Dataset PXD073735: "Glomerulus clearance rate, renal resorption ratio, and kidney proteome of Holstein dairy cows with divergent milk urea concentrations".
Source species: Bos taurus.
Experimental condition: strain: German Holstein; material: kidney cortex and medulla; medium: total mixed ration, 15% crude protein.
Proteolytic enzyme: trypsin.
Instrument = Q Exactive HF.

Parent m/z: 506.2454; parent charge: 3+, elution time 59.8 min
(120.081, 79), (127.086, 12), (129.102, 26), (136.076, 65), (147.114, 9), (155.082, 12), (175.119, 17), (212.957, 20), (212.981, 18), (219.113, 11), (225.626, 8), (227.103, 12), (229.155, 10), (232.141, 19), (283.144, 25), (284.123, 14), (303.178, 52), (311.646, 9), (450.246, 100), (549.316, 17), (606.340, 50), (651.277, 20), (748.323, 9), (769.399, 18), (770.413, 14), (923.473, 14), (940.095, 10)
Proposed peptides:
#1 FYGPEGPYGVFAGR (0.99)
Modified residues: none
Formula: C73H97N17O19
Bond coverage: 9 of 13
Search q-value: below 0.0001
Precursor neutral mass: 1515.714 Da
Order not shown by the fragments: F1-E5
Fragment annotation: y1 (175.119); y2 (232.141); y3 (303.178); y4 (450.246); y4++ (225.626); y5 (549.316); y6 (606.340); y7 (769.399); y9 (923.473); b6 (651.277); b7 (748.323); a2 (283.144); internal-GP-CO (127.086); internal-GP (155.082); internal-FA (219.113); internal-PE (227.103); internal-GPE (284.123); immonium F (120.081); immonium Y (136.076)